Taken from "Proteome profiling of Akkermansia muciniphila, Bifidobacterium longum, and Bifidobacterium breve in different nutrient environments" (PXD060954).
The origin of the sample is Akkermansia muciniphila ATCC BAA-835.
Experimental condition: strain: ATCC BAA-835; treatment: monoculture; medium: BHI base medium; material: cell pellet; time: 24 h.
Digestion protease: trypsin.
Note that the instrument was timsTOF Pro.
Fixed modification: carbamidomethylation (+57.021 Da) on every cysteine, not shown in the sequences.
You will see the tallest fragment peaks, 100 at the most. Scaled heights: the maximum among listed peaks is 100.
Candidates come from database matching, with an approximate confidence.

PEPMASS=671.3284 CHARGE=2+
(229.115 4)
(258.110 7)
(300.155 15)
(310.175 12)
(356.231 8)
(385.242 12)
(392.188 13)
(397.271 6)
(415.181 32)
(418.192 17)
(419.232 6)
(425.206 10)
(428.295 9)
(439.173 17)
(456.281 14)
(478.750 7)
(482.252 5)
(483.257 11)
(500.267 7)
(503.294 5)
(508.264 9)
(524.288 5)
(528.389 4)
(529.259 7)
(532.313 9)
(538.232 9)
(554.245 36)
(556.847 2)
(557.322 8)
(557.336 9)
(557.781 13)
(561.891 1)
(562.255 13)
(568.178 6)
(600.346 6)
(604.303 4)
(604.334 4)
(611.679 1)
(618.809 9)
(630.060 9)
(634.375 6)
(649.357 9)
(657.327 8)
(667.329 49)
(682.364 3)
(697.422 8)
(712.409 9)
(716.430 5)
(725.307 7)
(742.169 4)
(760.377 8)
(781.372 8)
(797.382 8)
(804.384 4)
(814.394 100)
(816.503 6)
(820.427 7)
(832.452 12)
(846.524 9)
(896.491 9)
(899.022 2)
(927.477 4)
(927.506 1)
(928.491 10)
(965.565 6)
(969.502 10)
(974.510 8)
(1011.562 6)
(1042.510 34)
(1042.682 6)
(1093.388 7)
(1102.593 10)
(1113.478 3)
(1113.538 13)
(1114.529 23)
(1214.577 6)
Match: DLADLFLEDYK
How sure: secure, 99%
Mods: none
Precursor error: -5.8 ppm
Bonds covered: 8 of 10
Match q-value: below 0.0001
Measured neutral mass: 1340.642 Da
Order not fixed by the main ion series: D1-L2, Y10-K11
Labelled peaks: 310.175 (y2); 425.206 (y3); 554.245 (y4); 667.329 (y5); 814.394 (y6); 927.477 (y7); 1042.510 (y8); 1113.538 (y9); 229.115 (b2); 300.155 (b3); 415.181 (b4); 797.382 (y6-NH3); 657.327 (b6-H2O)